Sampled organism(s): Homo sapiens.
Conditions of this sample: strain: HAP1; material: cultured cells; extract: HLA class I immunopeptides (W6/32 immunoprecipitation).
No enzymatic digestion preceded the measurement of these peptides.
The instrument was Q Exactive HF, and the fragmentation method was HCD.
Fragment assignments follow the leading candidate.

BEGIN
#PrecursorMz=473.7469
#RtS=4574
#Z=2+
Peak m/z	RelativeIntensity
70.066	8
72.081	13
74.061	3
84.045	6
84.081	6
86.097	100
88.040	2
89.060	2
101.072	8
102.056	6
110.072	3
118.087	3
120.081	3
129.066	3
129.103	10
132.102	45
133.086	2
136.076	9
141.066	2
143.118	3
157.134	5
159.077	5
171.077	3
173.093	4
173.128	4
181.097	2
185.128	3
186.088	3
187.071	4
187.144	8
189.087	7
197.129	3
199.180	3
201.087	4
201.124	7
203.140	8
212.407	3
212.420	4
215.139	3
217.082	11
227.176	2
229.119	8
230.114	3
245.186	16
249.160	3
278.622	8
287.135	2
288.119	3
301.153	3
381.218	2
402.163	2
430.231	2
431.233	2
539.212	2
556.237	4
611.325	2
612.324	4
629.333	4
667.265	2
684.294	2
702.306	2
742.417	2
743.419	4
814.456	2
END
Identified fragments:
132.10  y1 +L
245.19  y2 +L
217.08  b2 +SE
288.12  b3 +A
402.16  b4 +N
702.31  b7 +ATQ
227.18  y2-H2O
556.24  b6-H2O
684.29  b7-H2O
189.09  a2
173.09  int(AT)
186.09  int(AN)
201.09  int(EA)
230.11  int(TQ)
287.14  int(NAT)
301.15  int(ATQ)
74.06  Imm-T
84.05  Imm-E-H2O
86.10  Imm-L/I
101.07  Imm-Q
102.06  Imm-E
Suggested sequence: SEANATQLL 99%
Theoretical neutral mass: 945.4767 Da; Precursor mass error: +2.7 ppm; Bonds covered: 5 of 8; Organism: Homo sapiens; Precursor neutral mass: 945.479 Da; Order taken from the database: S1-E2, A5-Q7